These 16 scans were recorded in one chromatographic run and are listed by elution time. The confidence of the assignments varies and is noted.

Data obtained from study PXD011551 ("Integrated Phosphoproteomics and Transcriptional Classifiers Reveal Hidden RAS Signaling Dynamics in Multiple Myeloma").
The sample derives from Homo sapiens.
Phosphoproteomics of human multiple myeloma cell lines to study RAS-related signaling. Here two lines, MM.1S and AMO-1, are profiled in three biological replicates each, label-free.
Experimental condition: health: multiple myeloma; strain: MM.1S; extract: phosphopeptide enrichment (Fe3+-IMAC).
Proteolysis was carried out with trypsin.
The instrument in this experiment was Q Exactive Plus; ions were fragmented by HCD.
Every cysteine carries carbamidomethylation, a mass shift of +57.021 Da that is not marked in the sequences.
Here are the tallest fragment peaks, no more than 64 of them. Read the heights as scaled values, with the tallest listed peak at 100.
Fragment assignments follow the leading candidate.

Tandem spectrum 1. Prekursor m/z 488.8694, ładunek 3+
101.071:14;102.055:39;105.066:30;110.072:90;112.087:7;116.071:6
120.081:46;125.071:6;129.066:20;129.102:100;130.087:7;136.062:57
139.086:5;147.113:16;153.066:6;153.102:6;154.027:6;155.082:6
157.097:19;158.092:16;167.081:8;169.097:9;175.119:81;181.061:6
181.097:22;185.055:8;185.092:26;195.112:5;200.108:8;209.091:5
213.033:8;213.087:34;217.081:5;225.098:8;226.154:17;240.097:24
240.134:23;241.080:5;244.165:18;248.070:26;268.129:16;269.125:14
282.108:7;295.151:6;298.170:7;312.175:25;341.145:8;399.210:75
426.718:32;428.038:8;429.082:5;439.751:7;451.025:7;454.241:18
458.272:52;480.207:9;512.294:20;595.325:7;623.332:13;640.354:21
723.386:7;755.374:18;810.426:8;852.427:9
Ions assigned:
m/z 101.071: immonium Q
m/z 110.072: immonium H
m/z 112.087: immonium R-NH3
m/z 158.092: y1-NH3
m/z 175.119: y1
m/z 200.108: y3++
m/z 248.070: b2
m/z 295.151: y2-NH3
m/z 312.175: y2
m/z 341.145: internal-PDQ
m/z 399.210: y3
m/z 426.718: y7++
m/z 429.082: b3
m/z 512.294: y4
m/z 623.332: y5-NH3
m/z 640.354: y5
m/z 755.374: y6
m/z 852.427: y7
Suggested sequence: SCT[+79.9663]PSPDQISHR
Reliability: 75%
Close rivals: SCTPS[+79.9663]PDQISHR (confidence 20%)
Positional isomers that this scan does not fully resolve.

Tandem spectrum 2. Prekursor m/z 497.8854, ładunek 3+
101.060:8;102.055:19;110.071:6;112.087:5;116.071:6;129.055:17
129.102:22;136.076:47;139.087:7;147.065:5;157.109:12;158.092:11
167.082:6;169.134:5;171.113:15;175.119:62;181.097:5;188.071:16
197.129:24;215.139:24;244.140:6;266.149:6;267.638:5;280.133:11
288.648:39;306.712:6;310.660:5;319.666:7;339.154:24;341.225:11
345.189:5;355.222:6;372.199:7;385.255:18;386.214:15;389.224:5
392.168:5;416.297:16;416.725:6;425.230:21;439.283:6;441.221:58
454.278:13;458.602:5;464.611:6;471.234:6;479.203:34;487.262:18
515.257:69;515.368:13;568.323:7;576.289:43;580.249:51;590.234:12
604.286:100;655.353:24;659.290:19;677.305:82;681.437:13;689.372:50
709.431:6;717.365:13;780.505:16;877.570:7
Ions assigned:
m/z 112.087: immonium R-NH3
m/z 136.076: immonium Y
m/z 157.109: y1-H2O
m/z 158.092: y1-NH3
m/z 175.119: y1
m/z 244.140: b2
m/z 339.154: y6++
m/z 372.199: b3
m/z 392.168: y3
m/z 441.221: b4-H3PO4
m/z 479.203: y4
m/z 580.249: y5
m/z 604.286: b5-H3PO4
m/z 659.290: y6-H2O
m/z 677.305: y6
m/z 717.365: b6-H3PO4
Suggested sequence: RSQS[+79.9663]YIPTSGCR
Reliability: 99%
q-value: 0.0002

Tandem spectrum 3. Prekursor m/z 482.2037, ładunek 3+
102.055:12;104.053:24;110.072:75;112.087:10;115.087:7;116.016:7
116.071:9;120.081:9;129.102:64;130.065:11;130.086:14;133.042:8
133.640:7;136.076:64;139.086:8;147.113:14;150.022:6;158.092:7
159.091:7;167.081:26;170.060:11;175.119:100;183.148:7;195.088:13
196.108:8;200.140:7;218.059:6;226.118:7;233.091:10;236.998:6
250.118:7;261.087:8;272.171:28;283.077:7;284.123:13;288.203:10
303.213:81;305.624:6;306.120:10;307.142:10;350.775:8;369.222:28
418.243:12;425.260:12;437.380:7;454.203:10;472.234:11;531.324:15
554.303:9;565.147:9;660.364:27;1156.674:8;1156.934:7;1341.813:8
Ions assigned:
m/z 102.055: immonium E
m/z 104.053: immonium M
m/z 112.087: immonium R-NH3
m/z 133.042: a1
m/z 158.092: y1-NH3
m/z 175.119: y1
m/z 218.059: b2
m/z 303.213: y2
m/z 418.243: y3
m/z 531.324: y4
m/z 565.147: b5-H2O
m/z 660.364: y5
Suggested sequence: CGS[+79.9663]PTAMEIDKR
Reliability: 85%
Close rivals: CGSPT[+79.9663]AMEIDKR (confidence 10%)
Positional isomers that this scan does not fully resolve.
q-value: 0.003

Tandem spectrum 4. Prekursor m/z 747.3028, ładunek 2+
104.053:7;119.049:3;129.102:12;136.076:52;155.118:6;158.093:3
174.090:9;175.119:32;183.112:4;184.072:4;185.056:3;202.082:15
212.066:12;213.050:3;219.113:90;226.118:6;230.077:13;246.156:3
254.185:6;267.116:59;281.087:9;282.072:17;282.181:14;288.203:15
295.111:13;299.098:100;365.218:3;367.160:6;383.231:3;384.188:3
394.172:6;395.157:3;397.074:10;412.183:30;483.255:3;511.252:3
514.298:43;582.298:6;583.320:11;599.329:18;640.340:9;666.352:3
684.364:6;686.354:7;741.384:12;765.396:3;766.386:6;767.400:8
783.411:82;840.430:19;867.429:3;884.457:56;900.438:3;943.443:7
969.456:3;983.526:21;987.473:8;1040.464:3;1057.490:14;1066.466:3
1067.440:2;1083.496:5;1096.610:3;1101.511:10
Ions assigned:
m/z 104.053: immonium M
m/z 136.076: immonium Y
m/z 158.093: y1-NH3
m/z 175.119: y1
m/z 267.116: a2
m/z 288.203: y2
m/z 295.111: b2
m/z 514.298: y4
m/z 583.320: y5-H3PO4
m/z 684.364: y6-H3PO4
m/z 900.438: y8-H3PO4
m/z 987.473: y9-H3PO4
m/z 1067.440: y9-H2O
m/z 1101.511: y10-H3PO4
Suggested sequence: YMNSDTTS[+79.9663]PELR
Reliability: 90%

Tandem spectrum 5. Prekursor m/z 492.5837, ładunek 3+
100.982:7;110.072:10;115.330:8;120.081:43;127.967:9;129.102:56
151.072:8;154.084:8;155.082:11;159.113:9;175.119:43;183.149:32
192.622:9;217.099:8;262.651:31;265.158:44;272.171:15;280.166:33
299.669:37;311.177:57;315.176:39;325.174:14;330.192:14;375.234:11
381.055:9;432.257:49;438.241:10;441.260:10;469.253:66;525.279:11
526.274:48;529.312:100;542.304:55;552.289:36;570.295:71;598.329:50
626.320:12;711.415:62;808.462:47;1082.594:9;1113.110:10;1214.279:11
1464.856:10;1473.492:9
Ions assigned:
m/z 155.082: internal-PG
m/z 175.119: y1
m/z 265.158: y5++
m/z 299.669: y6-H3PO4++
m/z 315.176: b3
m/z 325.174: b7-H2O++
m/z 375.234: y3
m/z 432.257: y4
m/z 441.260: a5
m/z 469.253: b5
m/z 529.312: y5
m/z 542.304: a6
m/z 552.289: b6-H2O
m/z 570.295: b6
m/z 598.329: y6-H3PO4
m/z 711.415: y7-H3PO4
m/z 808.462: y8-H3PO4
Suggested sequence: RASPGTPLS[+79.9663]PGSLR
Reliability: 99%
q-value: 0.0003

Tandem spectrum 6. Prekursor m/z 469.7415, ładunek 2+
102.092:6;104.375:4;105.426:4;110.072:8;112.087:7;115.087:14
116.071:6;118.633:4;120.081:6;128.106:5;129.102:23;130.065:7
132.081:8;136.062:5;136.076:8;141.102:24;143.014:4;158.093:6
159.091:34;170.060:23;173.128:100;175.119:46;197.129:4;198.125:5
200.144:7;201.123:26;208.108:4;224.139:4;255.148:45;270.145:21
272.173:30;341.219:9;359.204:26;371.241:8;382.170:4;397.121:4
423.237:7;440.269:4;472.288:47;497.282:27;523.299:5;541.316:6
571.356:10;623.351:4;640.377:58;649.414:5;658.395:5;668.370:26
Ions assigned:
m/z 112.087: immonium R-NH3
m/z 158.093: y1-NH3
m/z 173.128: a2
m/z 175.119: y1
m/z 201.123: b2
m/z 255.148: y2-NH3
m/z 270.145: b3-H3PO4
m/z 272.173: y2
m/z 359.204: y3
m/z 472.288: y4
m/z 571.356: y5
m/z 640.377: y6-H3PO4
Suggested sequence: SLS[+79.9663]VLSPR
Reliability: 98%
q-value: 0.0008

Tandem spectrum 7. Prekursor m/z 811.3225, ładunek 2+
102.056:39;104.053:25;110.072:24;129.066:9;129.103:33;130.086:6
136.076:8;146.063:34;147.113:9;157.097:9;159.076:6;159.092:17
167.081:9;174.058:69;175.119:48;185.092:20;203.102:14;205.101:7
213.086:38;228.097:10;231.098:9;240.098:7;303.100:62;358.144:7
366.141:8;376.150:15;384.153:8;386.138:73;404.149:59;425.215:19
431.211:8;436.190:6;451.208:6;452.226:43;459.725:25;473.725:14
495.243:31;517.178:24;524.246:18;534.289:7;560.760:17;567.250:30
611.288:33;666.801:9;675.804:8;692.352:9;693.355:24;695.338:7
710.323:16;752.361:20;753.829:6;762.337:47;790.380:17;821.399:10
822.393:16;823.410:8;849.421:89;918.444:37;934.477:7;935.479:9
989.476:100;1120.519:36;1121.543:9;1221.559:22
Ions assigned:
m/z 102.056: immonium E
m/z 104.053: immonium M
m/z 136.076: immonium Y
m/z 146.063: a1
m/z 174.058: b1
m/z 175.119: y1
m/z 203.102: internal-ET-CO
m/z 213.086: internal-ET-H2O
m/z 231.098: internal-ET
m/z 303.100: b2
m/z 376.150: a3
m/z 386.138: b3-H2O
m/z 404.149: b3
m/z 425.215: y7++
m/z 452.226: y3
m/z 459.725: y8-H3PO4++
m/z 495.243: y9-H3PO4++
m/z 517.178: b4-H2O
m/z 560.760: y10-H3PO4++
m/z 567.250: y4
m/z 611.288: y11-H3PO4++
m/z 675.804: y12-H3PO4++
m/z 695.338: y5
m/z 752.361: y6
m/z 762.337: precursor-H3PO4++
m/z 849.421: y7
m/z 918.444: y8-H3PO4
m/z 989.476: y9-H3PO4
m/z 1120.519: y10-H3PO4
m/z 1221.559: y11-H3PO4
Suggested sequence: [+42.0106]-METMAS[+79.9663]PGKDNYR
Reliability: 99%
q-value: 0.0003

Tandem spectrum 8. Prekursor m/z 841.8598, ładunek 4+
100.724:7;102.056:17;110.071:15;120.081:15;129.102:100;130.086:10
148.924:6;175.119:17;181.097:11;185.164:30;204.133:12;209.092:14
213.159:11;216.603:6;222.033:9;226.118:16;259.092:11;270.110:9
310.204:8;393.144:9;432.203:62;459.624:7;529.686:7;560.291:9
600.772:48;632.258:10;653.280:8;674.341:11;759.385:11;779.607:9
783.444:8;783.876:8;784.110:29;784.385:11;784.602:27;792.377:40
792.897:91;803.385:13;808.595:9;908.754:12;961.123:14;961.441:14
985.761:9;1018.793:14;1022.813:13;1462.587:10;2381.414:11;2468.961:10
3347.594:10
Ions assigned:
m/z 102.056: immonium E
m/z 120.081: immonium F
m/z 175.119: y1
m/z 209.092: b2-NH3
m/z 216.603: y3++
m/z 226.118: b2
m/z 270.110: internal-PGD
m/z 432.203: y3
m/z 560.291: y4
m/z 600.772: y10++
m/z 674.341: y5
m/z 803.385: y6
Suggested sequence: QPS[+79.9663]DSS[+79.9663]VDKFVLRDEATEPGDQENKPCR
Reliability: 25%
Close rivals: QPS[+79.9663]DS[+79.9663]SVDKFVLRDEATEPGDQENKPCR (confidence 25%); QPSDS[+79.9663]S[+79.9663]VDKFVLRDEATEPGDQENKPCR (confidence 15%); QPS[+79.9663]DSSVDKFVLRDEAT[+79.9663]EPGDQENKPCR (confidence 10%)
Positional isomers that this scan does not fully resolve.

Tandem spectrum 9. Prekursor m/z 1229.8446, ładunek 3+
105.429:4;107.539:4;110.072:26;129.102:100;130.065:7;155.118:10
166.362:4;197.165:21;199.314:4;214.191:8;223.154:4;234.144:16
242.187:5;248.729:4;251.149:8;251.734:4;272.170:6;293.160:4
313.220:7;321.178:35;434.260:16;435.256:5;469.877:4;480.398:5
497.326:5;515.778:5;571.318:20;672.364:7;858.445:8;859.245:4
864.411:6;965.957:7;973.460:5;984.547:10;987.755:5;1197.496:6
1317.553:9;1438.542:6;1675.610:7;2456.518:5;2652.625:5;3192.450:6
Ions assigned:
m/z 110.072: immonium H
m/z 129.102: y1-H2O
m/z 214.191: a2
m/z 223.154: internal-HL-CO
m/z 234.144: y2
m/z 242.187: b2
m/z 251.149: internal-HL
m/z 313.220: b3
m/z 321.178: y3
m/z 434.260: y4
m/z 571.318: y5
m/z 672.364: y6
m/z 858.445: y7
m/z 864.411: b15++
m/z 973.460: y8
m/z 984.547: b9
m/z 1317.553: y12
Suggested sequence: KIALESEGRPEEQMESDNCS[+79.9663]GGDDDWTHLSSK
Reliability: 50%
Close rivals: KIALESEGRPEEQMES[+79.9663]DNCSGGDDDWTHLSSK (confidence 40%)
Positional isomers that this scan does not fully resolve.

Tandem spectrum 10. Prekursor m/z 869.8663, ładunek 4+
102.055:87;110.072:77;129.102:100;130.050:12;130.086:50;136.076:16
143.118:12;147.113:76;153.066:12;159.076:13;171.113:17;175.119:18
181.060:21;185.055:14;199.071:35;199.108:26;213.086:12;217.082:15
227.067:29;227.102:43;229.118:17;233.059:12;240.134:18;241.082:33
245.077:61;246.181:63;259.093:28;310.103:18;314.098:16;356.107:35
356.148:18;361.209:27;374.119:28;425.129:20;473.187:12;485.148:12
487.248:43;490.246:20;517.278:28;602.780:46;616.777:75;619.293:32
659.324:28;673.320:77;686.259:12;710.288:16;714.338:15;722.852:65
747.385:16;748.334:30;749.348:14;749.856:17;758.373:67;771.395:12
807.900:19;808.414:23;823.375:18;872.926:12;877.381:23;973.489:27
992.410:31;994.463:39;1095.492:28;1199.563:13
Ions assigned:
m/z 102.055: immonium E
m/z 129.102: y1-H2O
m/z 130.086: y1-NH3
m/z 147.113: y1
m/z 159.076: b2
m/z 487.248: y9++
m/z 686.259: b7
m/z 747.385: y7
m/z 973.489: y9
m/z 1199.563: y11
Suggested sequence: ASDPDEAGGPEGSEAVQSGT[+79.9663]PEEPEPELEAEASK
Reliability: 25%
Close rivals: ASDPDEAGGPEGS[+79.9663]EAVQSGTPEEPEPELEAEASK (confidence 15%); ASDPDEAGGPEGSEAVQS[+79.9663]GTPEEPEPELEAEASK (confidence 15%)
Positional isomers that this scan does not fully resolve.

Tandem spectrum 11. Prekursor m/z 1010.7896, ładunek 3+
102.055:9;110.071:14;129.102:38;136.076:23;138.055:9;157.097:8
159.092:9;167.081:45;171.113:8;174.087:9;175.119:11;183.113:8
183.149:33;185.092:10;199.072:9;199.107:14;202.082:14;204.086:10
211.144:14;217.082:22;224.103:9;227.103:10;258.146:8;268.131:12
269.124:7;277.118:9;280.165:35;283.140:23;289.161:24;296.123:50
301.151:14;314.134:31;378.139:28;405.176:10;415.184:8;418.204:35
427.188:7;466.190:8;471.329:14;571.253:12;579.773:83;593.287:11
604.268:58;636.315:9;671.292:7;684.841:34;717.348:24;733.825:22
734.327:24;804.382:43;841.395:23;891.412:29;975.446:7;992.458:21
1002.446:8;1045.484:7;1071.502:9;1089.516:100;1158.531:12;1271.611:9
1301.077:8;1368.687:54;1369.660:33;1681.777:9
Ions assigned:
m/z 102.055: immonium E
m/z 157.097: internal-PS-CO
m/z 167.081: internal-PS-H2O
m/z 171.113: internal-LG
m/z 174.087: a2
m/z 183.149: internal-PL-CO
m/z 185.092: internal-PS
m/z 199.072: internal-DT-H2O
m/z 199.107: internal-TP
m/z 202.082: b2
m/z 211.144: internal-PL
m/z 217.082: internal-DT
m/z 227.103: internal-EP
m/z 258.146: internal-SLG
m/z 283.140: b3-H2O
m/z 289.161: y2
m/z 296.123: internal-PSE-H2O
m/z 301.151: b3
m/z 314.134: internal-PSE
m/z 378.139: internal-PLS[+79.9663]
m/z 415.184: internal-TPSE
m/z 418.204: y3
m/z 579.773: y11-H3PO4++
m/z 604.268: y5
m/z 636.315: y12-H3PO4++
m/z 671.292: b7-H2O
m/z 684.841: y13-H3PO4++
m/z 717.348: y6
m/z 733.825: y13++
m/z 734.327: y13++ iso1
m/z 804.382: y7
m/z 841.395: y16-H3PO4++
m/z 891.412: y8
m/z 975.446: y9-NH3
m/z 992.458: y9
m/z 1045.484: b11-H2O
m/z 1071.502: y10-H2O
m/z 1089.516: y10
m/z 1158.531: y11-H3PO4
m/z 1271.611: y12-H3PO4
m/z 1368.687: y13-H3PO4
m/z 1681.777: y16-H3PO4
Suggested sequence: NSVDTATSSSLSTPSEPLS[+79.9663]PTSSLGEERN
Reliability: 99%
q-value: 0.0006

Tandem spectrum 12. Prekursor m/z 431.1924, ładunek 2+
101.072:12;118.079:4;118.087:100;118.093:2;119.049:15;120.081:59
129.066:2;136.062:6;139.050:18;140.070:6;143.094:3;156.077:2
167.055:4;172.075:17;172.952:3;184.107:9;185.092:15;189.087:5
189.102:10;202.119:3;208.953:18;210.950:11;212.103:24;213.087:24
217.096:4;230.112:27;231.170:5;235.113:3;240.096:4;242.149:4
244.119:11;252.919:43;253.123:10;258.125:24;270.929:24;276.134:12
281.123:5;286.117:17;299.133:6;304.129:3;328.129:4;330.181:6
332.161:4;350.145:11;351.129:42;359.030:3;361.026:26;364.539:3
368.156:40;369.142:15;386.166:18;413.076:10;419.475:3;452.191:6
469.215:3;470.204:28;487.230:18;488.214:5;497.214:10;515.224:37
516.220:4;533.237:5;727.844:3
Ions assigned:
m/z 101.072: a1
m/z 118.087: y1
m/z 120.081: immonium F
m/z 202.119: a2
m/z 212.103: b2-H2O
m/z 213.087: b2-NH3
m/z 230.112: b2
m/z 231.170: y2
m/z 299.133: b3-H2O
m/z 386.166: b4-H3PO4
m/z 533.237: b5-H3PO4
Suggested sequence: QTSS[+79.9663]FLV
Reliability: 75%
Close rivals: QTS[+79.9663]SFLV (confidence 25%)
Positional isomers that this scan does not fully resolve.

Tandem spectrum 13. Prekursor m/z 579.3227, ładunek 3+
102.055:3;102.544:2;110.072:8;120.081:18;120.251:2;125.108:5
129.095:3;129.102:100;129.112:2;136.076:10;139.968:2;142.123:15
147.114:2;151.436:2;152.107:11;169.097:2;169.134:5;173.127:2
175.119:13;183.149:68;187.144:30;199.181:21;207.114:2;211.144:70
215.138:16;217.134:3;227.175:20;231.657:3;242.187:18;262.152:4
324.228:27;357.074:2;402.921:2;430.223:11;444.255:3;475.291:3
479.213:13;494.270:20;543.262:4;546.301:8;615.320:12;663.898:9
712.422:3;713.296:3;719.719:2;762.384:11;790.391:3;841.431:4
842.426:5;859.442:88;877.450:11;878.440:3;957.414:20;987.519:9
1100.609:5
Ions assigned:
m/z 120.081: immonium F
m/z 129.112: immonium R
m/z 175.119: y1
m/z 187.144: a2
m/z 215.138: b2
m/z 262.152: y2
m/z 324.228: internal-PLI
m/z 430.223: y8-H3PO4++
m/z 444.255: y4-H3PO4
m/z 479.213: y8++
m/z 494.270: y9-H3PO4++
m/z 543.262: y9++
m/z 615.320: y6-H3PO4
m/z 663.898: y12-H3PO4++
m/z 712.422: y13-H3PO4++
m/z 713.296: y6
m/z 762.384: y7-H3PO4
m/z 859.442: y8-H3PO4
m/z 957.414: y8
m/z 1100.609: y10-H3PO4
Suggested sequence: LTPLILKPFGNS[+79.9663]ISR
Reliability: 95%
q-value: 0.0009

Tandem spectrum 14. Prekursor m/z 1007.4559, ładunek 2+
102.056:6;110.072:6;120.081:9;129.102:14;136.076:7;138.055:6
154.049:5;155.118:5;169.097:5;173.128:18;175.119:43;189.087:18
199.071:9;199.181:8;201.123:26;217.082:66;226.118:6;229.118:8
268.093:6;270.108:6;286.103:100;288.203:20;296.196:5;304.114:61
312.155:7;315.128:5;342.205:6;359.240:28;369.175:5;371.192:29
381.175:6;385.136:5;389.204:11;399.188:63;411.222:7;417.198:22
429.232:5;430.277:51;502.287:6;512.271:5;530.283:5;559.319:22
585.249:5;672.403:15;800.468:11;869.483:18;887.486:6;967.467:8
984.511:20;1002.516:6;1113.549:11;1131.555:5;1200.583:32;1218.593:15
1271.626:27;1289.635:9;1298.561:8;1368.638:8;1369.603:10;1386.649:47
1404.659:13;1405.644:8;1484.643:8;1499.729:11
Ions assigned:
m/z 102.056: immonium E
m/z 173.128: internal-SL-CO
m/z 175.119: y1
m/z 189.087: a2
m/z 199.071: b2-H2O
m/z 201.123: internal-SL
m/z 217.082: b2
m/z 229.118: internal-ID
m/z 286.103: b3-H2O
m/z 288.203: y2
m/z 304.114: b3
m/z 342.205: internal-LID
m/z 359.240: y3
m/z 371.192: internal-QLE
m/z 389.204: a4
m/z 399.188: b4-H2O
m/z 417.198: b4
m/z 429.232: internal-SLID
m/z 430.277: y4
m/z 502.287: a5
m/z 512.271: b5-H2O
m/z 530.283: b5
m/z 559.319: y5
m/z 672.403: y6
m/z 800.468: y7
m/z 869.483: y8-H3PO4
m/z 967.467: y8
m/z 984.511: y9-H3PO4
m/z 1113.549: y10-H3PO4
m/z 1200.583: y11-H3PO4
m/z 1271.626: y12-H3PO4
m/z 1298.561: y11
m/z 1369.603: y12
m/z 1386.649: y13-H3PO4
m/z 1499.729: y14-H3PO4
Suggested sequence: SESLIDASEDS[+79.9663]QLEAAIR
Reliability: 80%
Close rivals: SESLIDAS[+79.9663]EDSQLEAAIR (confidence 15%)
Positional isomers that this scan does not fully resolve.

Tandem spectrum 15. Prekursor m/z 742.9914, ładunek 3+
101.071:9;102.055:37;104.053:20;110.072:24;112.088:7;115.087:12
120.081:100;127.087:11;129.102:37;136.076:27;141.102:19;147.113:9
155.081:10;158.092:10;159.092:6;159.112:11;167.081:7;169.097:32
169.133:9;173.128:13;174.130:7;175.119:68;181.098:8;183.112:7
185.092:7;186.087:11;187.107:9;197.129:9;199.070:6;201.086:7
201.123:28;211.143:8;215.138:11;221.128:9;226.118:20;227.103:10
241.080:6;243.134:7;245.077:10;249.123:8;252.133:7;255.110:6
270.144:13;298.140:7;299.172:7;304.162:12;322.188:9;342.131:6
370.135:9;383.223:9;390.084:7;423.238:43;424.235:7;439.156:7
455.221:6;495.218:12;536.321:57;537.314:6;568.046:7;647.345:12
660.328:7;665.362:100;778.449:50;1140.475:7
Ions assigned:
m/z 101.071: immonium Q
m/z 102.055: immonium E
m/z 104.053: immonium M
m/z 112.088: immonium R-NH3
m/z 120.081: immonium F
m/z 158.092: y1-NH3
m/z 173.128: a2
m/z 175.119: y1
m/z 183.112: b2-H2O
m/z 186.087: internal-GQ
m/z 197.129: internal-IT-H2O
m/z 201.123: b2
m/z 215.138: internal-IT
m/z 221.128: internal-TF-CO
m/z 243.134: internal-LE
m/z 249.123: internal-TF
m/z 322.188: y2
m/z 423.238: y3
m/z 536.321: y4
m/z 647.345: y5-H2O
m/z 665.362: y5
m/z 778.449: y6
Suggested sequence: LSGQNAMGS[+79.9663]QDS[+79.9663]LLEITFR
Reliability: 85%
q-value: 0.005

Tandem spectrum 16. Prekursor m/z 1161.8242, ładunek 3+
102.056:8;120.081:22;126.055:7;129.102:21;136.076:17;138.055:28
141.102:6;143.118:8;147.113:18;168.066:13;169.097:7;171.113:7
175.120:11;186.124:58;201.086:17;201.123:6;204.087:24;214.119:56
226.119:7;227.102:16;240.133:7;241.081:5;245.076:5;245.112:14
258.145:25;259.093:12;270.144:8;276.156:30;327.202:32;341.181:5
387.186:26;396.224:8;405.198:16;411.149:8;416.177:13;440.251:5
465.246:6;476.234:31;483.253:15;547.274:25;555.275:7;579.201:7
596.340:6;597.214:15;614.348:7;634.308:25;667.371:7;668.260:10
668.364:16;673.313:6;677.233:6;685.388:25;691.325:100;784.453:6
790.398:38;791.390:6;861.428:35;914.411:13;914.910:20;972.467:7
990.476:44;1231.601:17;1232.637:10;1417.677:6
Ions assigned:
m/z 102.056: immonium E
m/z 129.102: y1-H2O
m/z 136.076: immonium Y
m/z 143.118: internal-AV-CO
m/z 147.113: y1
m/z 171.113: internal-AV
m/z 186.124: a2
m/z 201.086: internal-AE
m/z 201.123: internal-LS
m/z 214.119: b2
m/z 227.102: internal-EP
m/z 241.081: internal-EE-H2O
m/z 245.076: internal-ED
m/z 258.145: y2-H2O
m/z 259.093: internal-EE
m/z 276.156: y2
m/z 327.202: b3
m/z 387.186: y3-H2O
m/z 396.224: b4-H2O
m/z 405.198: y3
m/z 476.234: y4
m/z 483.253: b5-H2O
m/z 547.274: y5
m/z 596.340: b6-H2O
m/z 614.348: b6
m/z 634.308: y6
m/z 667.371: b7-H2O
m/z 668.364: b7-NH3
m/z 673.313: y7-H2O
m/z 685.388: b7
m/z 691.325: y7
m/z 784.453: b8
m/z 790.398: y8
m/z 861.428: y9
m/z 914.411: y19-H3PO4++
m/z 914.910: y19-H3PO4++ iso1
m/z 972.467: y10-H2O
m/z 990.476: y10
m/z 1231.601: y13
m/z 1417.677: y15
Suggested sequence: NVLSSLAVYAEDS[+79.9663]EPES[+79.9663]DGEAGIEAVGSAAEEK
Reliability: 65%
Close rivals: NVLSSLAVY[+79.9663]AEDSEPES[+79.9663]DGEAGIEAVGSAAEEK (confidence 25%); NVLSSLAVY[+79.9663]AEDS[+79.9663]EPESDGEAGIEAVGSAAEEK (confidence 5%)
Positional isomers that this scan does not fully resolve.